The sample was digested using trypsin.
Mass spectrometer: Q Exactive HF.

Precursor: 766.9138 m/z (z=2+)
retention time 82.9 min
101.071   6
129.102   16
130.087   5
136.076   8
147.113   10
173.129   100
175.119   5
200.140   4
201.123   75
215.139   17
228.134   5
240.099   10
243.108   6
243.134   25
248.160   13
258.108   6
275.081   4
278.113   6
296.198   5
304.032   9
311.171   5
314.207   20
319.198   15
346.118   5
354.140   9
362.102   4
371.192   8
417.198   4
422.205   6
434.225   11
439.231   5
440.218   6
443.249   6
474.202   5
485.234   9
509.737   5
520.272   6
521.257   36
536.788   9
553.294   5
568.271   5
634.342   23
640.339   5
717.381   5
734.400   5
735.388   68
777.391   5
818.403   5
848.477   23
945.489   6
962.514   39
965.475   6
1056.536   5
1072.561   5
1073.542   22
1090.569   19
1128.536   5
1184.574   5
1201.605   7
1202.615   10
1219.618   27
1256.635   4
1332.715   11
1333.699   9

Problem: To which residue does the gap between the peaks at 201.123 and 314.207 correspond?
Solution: The residue mass of leucine or isoleucine (L/I) is 113.084, which matches the gap of 113.084.

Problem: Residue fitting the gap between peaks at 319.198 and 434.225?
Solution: The interval measures 115.027 and matches asparagine (N) with deamidation, residue mass 115.027.

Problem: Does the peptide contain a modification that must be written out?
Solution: Reportable modification: yes; deamidation on N11.

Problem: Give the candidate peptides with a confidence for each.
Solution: SIIEQNITLSN[Deamidated]ATK
Chance of being right: 0.99
Lower-ranked matches: none

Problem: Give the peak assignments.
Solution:
| m/z | ion |
|---|---|
| 101.07 | immonium Q |
| 129.10 | y1-H2O |
| 130.09 | y1-NH3 |
| 147.11 | y1 |
| 173.13 | a2 |
| 200.14 | internal NI-CO |
| 201.12 | b2 |
| 215.14 | internal IT |
| 228.13 | internal NI |
| 240.10 | internal EQ-H2O |
| 243.11 | internal QN |
| 243.13 | internal IE |
| 248.16 | y2 |
| 258.11 | internal EQ |
| 296.20 | b3-H2O |
| 314.21 | b3 |
| 319.20 | y3 |
| 371.19 | internal IEQ |
| 417.20 | y4-NH3 |
| 434.23 | y4 |
| 443.25 | b4 |
| 485.23 | internal IEQN |
| 521.26 | y5 |
| 536.79 | y10-H2O++ |
| 553.29 | b5-H2O |
| 634.34 | y6 |
| 717.38 | y7-H2O |
| 735.39 | y7 |
| 848.48 | y8 |
| 945.49 | y9-NH3 |
| 962.51 | y9 |
| 1072.56 | y10-H2O |
| 1073.54 | y10-NH3 |
| 1090.57 | y10 |
| 1201.61 | y11-H2O |
| 1202.62 | y11-H2O M+1 |
| 1219.62 | y11 |

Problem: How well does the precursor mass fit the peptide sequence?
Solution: The error is +2.4 ppm relative to the theoretical m/z of 766.9120.